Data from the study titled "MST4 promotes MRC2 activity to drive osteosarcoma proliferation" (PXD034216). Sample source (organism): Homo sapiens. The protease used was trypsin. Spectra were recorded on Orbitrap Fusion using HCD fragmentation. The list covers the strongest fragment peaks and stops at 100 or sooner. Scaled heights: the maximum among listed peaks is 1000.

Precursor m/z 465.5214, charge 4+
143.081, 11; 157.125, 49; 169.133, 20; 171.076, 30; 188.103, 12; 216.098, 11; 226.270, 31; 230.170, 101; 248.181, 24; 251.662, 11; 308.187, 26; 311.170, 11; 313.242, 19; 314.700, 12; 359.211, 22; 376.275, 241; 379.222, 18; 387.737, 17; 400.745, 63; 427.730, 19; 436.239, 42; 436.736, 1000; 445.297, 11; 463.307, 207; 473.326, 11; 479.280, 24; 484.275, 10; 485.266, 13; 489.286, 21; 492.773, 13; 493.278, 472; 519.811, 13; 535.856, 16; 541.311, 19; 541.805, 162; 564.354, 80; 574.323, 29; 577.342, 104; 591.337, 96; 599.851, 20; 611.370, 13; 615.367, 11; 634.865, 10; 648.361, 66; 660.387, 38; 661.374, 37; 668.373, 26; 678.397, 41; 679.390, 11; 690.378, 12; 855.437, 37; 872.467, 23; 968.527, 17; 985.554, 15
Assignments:
376.275: y1
463.307: y2
564.354: y3
678.397: y4
359.211: b1
314.700: b3 2+
379.222: b4 2+
872.467: b5
436.736: b5 2+
985.554: b6
493.278: b6 2+
541.805: b7 2+
591.337: b8 2+
648.361: b9 2+
445.297: y2-H2O
660.387: y4-H2O
661.374: y4-NH3
611.370: b3-NH3
855.437: b5-NH3
427.730: b5-H2O 2+
968.527: b6-NH3
484.275: b6-H2O 2+
188.103: NT-CO internal
216.098: NT internal
311.170: PVN internal
230.170: tag ion
Top hit: (tmt)-EIREDLPVNTSK(tmt) [99%]
Mods: a TMT 6/10/11-plex tag on the N-terminus and a TMT 6/10/11-plex tag on K12
Formula: C75[13C]8H141N19[15N]2O26
Intensity explained: 80%
Backbone bonds with an ion: 10 of 11
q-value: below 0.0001
Organism: Homo sapiens
Measured neutral mass: 1858.056 Da
Order not shown by the fragments: I2-R3